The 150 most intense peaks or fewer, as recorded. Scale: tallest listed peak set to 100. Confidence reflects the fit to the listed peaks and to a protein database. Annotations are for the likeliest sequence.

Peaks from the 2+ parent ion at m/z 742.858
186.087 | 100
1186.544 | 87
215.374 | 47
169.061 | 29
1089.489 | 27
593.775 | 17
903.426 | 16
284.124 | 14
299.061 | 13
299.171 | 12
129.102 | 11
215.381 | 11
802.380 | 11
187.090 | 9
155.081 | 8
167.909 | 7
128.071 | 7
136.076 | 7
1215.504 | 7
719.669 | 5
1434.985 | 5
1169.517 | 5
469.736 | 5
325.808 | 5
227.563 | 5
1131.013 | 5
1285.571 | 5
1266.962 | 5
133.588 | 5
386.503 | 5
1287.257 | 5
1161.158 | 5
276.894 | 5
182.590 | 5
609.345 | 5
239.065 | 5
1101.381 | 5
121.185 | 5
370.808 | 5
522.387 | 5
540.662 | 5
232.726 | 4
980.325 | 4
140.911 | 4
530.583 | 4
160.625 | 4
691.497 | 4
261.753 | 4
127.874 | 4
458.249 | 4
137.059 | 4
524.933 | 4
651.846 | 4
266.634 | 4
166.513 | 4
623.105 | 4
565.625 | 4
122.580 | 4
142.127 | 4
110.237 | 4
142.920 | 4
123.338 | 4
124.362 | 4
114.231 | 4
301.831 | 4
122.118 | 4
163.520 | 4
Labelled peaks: y(7) 802.380 | y(8) 903.426 | y(10) 1089.489 | y(11) 1186.544 | y(11)(2+) 593.775 | b(2) 186.087 | b(3) 299.171 | y(11)-NH3 1169.517 | b(2)-NH3 169.061 | internal PG 155.081 | internal PGE 284.124 | b(2) iso1 187.090
Possible sequences:
1. GQLPGETGNNDNLR - 90%
Elemental formula: C59H97N21O24 | Intensity explained: 51% | Backbone bonds with an ion: 5 of 13 | Protein: Urease subunit alpha (ureC, P73061) | Protein positions: 388-401

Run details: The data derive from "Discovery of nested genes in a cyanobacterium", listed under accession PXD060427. The sample material stems from Synechocystis sp. PCC 6803. Recorded for this sample: strain: PCC 6803 wild type; material: cells; genotype: wild type carrying rhamnose-inducible FLAG-tagged protein plasmid; medium: CD medium, high-density cultivation; time: 24 h after rhamnose induction; extract: anti-FLAG co-immunoprecipitation eluate. The peptides result from digestion with trypsin. The measurements were made on Q Exactive HF. Multiply charged fragments may be listed at their singly charged m/z, since the data were charge-deconvoluted.